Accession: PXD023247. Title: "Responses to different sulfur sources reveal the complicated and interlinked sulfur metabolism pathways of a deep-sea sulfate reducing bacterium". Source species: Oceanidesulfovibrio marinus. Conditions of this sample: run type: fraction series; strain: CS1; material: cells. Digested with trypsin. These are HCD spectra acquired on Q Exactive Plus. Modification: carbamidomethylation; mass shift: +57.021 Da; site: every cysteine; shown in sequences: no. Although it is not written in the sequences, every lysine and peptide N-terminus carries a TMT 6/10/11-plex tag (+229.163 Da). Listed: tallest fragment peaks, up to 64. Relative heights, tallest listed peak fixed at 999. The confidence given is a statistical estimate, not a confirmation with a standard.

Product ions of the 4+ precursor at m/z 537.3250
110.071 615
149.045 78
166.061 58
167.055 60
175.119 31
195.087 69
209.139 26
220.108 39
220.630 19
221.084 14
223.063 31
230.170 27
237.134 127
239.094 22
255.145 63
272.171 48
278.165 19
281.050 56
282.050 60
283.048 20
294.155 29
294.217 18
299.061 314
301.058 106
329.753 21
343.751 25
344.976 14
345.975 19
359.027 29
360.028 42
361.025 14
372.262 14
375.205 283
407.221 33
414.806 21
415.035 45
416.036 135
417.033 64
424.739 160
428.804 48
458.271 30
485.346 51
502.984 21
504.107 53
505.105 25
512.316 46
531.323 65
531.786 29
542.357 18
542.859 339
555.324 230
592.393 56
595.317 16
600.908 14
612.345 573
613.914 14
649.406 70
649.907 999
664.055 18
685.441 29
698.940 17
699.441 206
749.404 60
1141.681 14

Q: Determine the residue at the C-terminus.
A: The residue is arginine (R).

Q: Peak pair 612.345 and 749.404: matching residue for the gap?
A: The match is histidine (H): gap 137.059, residue mass 137.059.

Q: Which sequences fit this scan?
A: KVGLLDVDVHGPSVPR, 0.99

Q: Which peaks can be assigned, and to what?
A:
649.91  b8^2+
110.07  immonium H
612.35  y6
542.86  b6^2+
375.21  y7^2+
555.32  y5
699.44  b9^2+
424.74  y8^2+
237.13  internal VH
195.09  internal HG
531.32  b11^3+
255.15  y2-NH3
749.40  y7
592.39  b7^2+
485.35  b5^2+
428.80  b4^2+
272.17  y2
512.32  b10^3+
175.12  y1
458.27  y4
294.16  internal VHG
531.79  y10^2+
230.17  intact tag
209.14  internal VH-CO
343.75  b2^2+
278.17  y5^2+
294.22  b1^2+
595.32  y6-NH3
372.26  b3^2+

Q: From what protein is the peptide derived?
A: Iron-sulfur cluster carrier protein (DQK91_17290, A0A6P1ZEL3), residues 68 to 83.

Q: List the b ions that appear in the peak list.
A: b1, b2, b3, b4, b5, b6, b7, b8, b9, b10 and b11.